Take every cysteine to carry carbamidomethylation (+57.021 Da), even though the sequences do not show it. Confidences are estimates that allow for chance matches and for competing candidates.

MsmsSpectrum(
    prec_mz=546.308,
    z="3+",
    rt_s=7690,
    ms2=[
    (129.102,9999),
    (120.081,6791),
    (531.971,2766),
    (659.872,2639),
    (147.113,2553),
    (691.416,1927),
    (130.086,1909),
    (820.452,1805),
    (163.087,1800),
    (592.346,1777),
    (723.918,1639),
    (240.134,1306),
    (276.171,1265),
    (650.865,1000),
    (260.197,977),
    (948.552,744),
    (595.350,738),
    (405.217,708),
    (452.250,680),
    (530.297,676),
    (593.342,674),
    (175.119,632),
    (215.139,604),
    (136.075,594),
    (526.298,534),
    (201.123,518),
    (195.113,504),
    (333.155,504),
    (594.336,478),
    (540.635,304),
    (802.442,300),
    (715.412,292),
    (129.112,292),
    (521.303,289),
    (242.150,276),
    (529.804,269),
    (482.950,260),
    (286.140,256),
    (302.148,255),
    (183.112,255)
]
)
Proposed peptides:
1. [+43.0058]-FKEIQKEVANFLK, 0.85
Modified residues: carbamylation on the N-terminus
Formula: C76H121N19O21
Calculated monoisotopic mass: 1635.8984 Da
Matched intensity: 77%
Bonds covered: 10 of 12
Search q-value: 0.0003
Precursor neutral mass: 1635.902 Da
Stretches of unproven order: I4-Q5, N10-F11
What each peak is:
129.102  y1-H2O
120.081  imm(F)
659.872  y11^2+
147.113  y1
691.416  y6
130.086  y1-NH3
820.452  y7
163.087  a1
592.346  y5
723.918  y12^2+
650.865  y11-H2O^2+
260.197  y2
948.552  y8
595.350  y10^2+
530.297  y9-NH3^2+
333.155  ANF internal
540.635  parent-NH3^3+
802.442  y7-H2O
715.412  y12-NH3^2+
521.303  y4
242.150  IQ internal
529.804  y9-H2O^2+
482.950  y12^3+
302.148  b2-NH3

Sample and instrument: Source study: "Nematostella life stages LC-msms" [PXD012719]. The sample is from Nematostella vectensis. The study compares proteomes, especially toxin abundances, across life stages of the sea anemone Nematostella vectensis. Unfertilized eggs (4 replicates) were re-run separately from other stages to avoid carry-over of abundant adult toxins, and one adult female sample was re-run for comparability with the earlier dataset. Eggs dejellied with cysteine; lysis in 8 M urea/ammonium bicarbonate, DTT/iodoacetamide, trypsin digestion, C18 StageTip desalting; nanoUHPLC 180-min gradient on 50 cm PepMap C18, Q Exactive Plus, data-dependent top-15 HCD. Proteins were subjected to digestion with trypsin. Dissociation method: HCD.